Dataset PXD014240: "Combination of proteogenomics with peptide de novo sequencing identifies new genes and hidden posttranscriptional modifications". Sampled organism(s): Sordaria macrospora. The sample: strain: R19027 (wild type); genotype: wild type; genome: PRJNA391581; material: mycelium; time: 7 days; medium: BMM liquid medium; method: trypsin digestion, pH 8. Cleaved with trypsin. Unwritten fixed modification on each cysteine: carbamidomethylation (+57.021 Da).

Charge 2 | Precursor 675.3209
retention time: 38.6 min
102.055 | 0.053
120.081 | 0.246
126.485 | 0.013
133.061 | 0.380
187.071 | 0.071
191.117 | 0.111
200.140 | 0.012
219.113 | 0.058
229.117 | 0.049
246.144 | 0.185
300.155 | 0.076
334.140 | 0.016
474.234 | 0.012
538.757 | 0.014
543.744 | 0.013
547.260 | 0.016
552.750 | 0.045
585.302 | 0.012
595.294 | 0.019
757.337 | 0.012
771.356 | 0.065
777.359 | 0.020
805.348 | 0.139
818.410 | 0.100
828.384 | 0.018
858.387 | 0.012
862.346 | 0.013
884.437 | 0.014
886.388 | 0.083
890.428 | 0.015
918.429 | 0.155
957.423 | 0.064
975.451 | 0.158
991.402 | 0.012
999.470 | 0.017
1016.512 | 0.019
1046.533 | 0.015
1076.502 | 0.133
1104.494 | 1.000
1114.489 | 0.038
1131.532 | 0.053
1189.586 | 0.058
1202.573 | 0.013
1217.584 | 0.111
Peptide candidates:
#1 FADGREELGEIN 0.99
Modified residues: none; Elemental formula: C57H88N16O22; Bond coverage: 9 of 11; Protein: Scytalone dehydratase-like domain-containing protein (SMACR_02101, A0A8S8ZLP5); Precursor neutral mass: 1348.627 Da; Cleavage: one end was not made by the enzyme; Residues the ladder does not order: G4-R5
Peak labels:
- y1, 133.06
- y2, 246.14
- y9, 1016.51
- y10, 1131.53
- y11, 1202.57
- b2, 219.11
- b3, 334.14
- b5, 547.26
- b7, 805.35
- b8, 918.43
- b9, 975.45
- b10, 1104.49
- b10++, 552.75
- b11, 1217.58
- y2-NH3, 229.12
- y9-NH3, 999.47
- y10-NH3, 1114.49
- b10-H2O++, 543.74
- a2, 191.12
- a10, 1076.50
- a11, 1189.59
- int(AD), 187.07
- int(ELG), 300.16
- imm E, 102.06
- imm F, 120.08